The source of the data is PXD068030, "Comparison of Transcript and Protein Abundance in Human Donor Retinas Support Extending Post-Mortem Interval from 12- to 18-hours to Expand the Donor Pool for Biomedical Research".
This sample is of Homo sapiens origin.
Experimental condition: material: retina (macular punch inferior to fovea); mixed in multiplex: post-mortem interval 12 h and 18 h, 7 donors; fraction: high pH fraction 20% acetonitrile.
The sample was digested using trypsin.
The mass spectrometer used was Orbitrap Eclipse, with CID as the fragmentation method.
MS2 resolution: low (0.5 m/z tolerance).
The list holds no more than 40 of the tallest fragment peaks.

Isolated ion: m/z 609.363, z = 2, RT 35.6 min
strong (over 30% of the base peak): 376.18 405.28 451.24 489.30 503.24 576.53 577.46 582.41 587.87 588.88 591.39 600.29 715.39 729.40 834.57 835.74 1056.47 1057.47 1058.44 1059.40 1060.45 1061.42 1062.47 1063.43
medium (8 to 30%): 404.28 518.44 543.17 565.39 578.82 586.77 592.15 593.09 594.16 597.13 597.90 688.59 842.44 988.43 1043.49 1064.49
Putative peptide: [TMTpro]-AIPESQIR
Estimated confidence: probable
Formula: C47[13C]7H93N13[15N]2O16; Theoretical neutral mass: 1216.7100 Da; Explained intensity: 22%; Bond coverage: 4 of 7; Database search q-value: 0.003; Taxon: Homo sapiens; Observed mass: 1216.711 Da; Order taken from the database: P3-E4, S5-I7
Fragment assignments:
| m/z | ion |
|---|---|
| 376.18 | b(1) |
| 489.30 | b(2) |
| 503.24 | y(4) |
| 600.29 | precursor-H2O^2 |
| 715.39 | b(4) |
| 729.40 | y(6) |
| 842.44 | y(7) |
| 1043.49 | b(7) |